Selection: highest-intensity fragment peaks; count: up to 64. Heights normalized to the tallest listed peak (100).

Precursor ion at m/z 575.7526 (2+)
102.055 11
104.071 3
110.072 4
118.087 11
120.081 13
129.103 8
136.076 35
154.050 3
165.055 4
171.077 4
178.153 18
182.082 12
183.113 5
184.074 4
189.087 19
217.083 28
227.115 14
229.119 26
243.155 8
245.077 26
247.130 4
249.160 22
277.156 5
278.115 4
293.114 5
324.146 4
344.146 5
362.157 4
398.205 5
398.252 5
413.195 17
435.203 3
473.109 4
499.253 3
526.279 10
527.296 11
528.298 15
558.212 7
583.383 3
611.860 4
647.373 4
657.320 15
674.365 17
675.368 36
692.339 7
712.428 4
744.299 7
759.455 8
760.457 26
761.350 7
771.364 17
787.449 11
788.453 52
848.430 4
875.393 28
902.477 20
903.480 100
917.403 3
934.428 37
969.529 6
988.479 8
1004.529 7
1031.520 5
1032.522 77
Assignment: SEYNMLWHA, 0.99
Precursor error: -0.6 ppm
Intensity explained: 23%
Bonds covered: 6 of 8
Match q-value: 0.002
Protein: Serine/threonine-protein kinase RIO3 (RIOK3, O14730)
Neutral mass: 1149.491 Da
What each peak is:
102.055 11 E immonium
104.071 3 unassigned
110.072 4 H immonium
118.087 11 unassigned
120.081 13 unassigned
129.103 8 unassigned
136.076 35 Y immonium
154.050 3 unassigned
165.055 4 unassigned
171.077 4 unassigned
178.153 18 unassigned
182.082 12 unassigned
183.113 5 unassigned
184.074 4 unassigned
189.087 19 a2
217.083 28 b2
227.115 14 y2
229.119 26 unassigned
243.155 8 unassigned
245.077 26 unassigned
247.130 4 unassigned
249.160 22 unassigned
277.156 5 unassigned
278.115 4 unassigned
293.114 5 unassigned
324.146 4 unassigned
344.146 5 unassigned
362.157 4 unassigned
398.205 5 unassigned
398.252 5 unassigned
413.195 17 y3
435.203 3 unassigned
473.109 4 unassigned
499.253 3 unassigned
526.279 10 y4
527.296 11 unassigned
528.298 15 unassigned
558.212 7 unassigned
583.383 3 unassigned
611.860 4 unassigned
647.373 4 unassigned
657.320 15 y5
674.365 17 unassigned
675.368 36 unassigned
692.339 7 unassigned
712.428 4 unassigned
744.299 7 unassigned
759.455 8 unassigned
760.457 26 unassigned
761.350 7 unassigned
771.364 17 y6
787.449 11 unassigned
788.453 52 unassigned
848.430 4 unassigned
875.393 28 unassigned
902.477 20 unassigned
903.480 100 unassigned
917.403 3 y7-NH3
934.428 37 y7
969.529 6 unassigned
988.479 8 unassigned
1004.529 7 unassigned
1031.520 5 unassigned
1032.522 77 unassigned
Likely co-fragmented peptide: RLQEFIDEV, 2+, precursor 574.80. Ions: 118.09 is y1, 247.13 is y2, 362.16 is y3, 398.25 is b3, 527.30 is b4, 674.37 is b5, 787.45 is b6, 902.48 is b7, 1031.52 is b8

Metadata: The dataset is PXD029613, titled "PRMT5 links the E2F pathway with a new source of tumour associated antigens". The sample analysed here came from Homo sapiens. A protease was not used on the sample before the peptides were measured. The experiment used Orbitrap Fusion Lumos as its mass spectrometer.